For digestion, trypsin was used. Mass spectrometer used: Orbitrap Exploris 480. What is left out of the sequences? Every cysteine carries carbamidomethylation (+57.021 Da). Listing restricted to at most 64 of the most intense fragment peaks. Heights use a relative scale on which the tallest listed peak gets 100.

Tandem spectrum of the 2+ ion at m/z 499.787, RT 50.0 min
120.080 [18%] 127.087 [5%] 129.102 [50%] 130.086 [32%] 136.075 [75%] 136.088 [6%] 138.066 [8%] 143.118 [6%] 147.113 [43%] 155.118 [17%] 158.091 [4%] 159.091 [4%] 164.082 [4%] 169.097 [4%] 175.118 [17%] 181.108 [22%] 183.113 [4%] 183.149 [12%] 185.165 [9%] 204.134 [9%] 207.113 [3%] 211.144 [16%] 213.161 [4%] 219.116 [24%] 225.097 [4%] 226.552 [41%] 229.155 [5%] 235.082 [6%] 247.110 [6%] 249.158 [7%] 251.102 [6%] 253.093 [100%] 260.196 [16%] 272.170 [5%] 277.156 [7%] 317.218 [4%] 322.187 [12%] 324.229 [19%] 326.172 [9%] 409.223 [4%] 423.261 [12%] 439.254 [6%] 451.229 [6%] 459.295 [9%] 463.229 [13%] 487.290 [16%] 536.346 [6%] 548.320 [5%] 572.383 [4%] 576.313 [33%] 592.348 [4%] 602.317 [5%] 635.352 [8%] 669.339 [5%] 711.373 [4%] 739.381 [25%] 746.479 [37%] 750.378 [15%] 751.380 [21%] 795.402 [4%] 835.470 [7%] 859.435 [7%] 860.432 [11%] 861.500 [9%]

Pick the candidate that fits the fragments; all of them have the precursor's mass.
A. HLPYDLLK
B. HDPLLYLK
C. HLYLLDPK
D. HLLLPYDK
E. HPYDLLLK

It is B, HDPLLYLK. A count of matched b and y ions gives 4 for A, 10 for B, 2 for C, 3 for D and 4 for E.

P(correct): 99%
Peak identities: y1 147.113, y2 260.196, y3 423.261, y4 536.346, y6 746.479, y7 861.500, b2 253.093, b4 463.229, b5 576.313, b6 739.381, y1-H2O 129.102, y1-NH3 130.086, b2-H2O 235.082, a2 225.097, a5 548.320, int. PL-CO 183.149, int. PL 211.144, int. LY-CO 249.158, int. LY 277.156, int. PLL 324.229, int. DPL 326.172, int. DPLL 439.254, int. PLLY 487.290, immonium Y 136.075